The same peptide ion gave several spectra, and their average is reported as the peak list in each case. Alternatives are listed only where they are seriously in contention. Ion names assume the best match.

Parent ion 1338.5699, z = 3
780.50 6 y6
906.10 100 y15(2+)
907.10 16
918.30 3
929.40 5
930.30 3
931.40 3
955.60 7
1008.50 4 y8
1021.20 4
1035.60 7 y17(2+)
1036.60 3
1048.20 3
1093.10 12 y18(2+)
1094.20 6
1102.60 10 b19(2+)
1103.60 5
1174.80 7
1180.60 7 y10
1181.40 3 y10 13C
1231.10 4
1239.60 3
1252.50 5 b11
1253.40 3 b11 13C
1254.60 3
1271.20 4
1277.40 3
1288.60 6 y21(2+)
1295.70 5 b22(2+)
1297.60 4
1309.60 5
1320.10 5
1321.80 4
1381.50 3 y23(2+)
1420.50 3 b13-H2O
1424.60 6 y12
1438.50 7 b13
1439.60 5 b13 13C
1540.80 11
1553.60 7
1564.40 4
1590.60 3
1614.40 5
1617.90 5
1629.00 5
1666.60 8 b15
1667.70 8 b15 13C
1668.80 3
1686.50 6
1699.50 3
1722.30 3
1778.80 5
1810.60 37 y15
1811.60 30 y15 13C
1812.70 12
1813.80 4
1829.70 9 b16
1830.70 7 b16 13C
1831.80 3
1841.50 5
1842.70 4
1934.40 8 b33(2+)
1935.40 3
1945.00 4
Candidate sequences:
  SLEELADEHDLGEDIYDC[Carbamidomethyl]VPC[Carbamidomethyl]EDEGDDIYEDIIK | 0.99
Modified residues: carbamidomethylation on C18 and carbamidomethylation on C21 | Elemental formula: C169H253N39O70S2 | Calculated mass: 4012.6878 Da | Explained intensity: 60% | Cleavages seen: 11 of 33 | Residues the ladder does not order: S1-L11, G12-E13, D14-I15, C18-V19, P20-E22, D23-E24, G25-D26, D27-I28, Y29-I33

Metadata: The origin of the sample is Rattus norvegicus. Fragmented by CID. Fragments were measured at unit resolution, so match them within 0.5 m/z.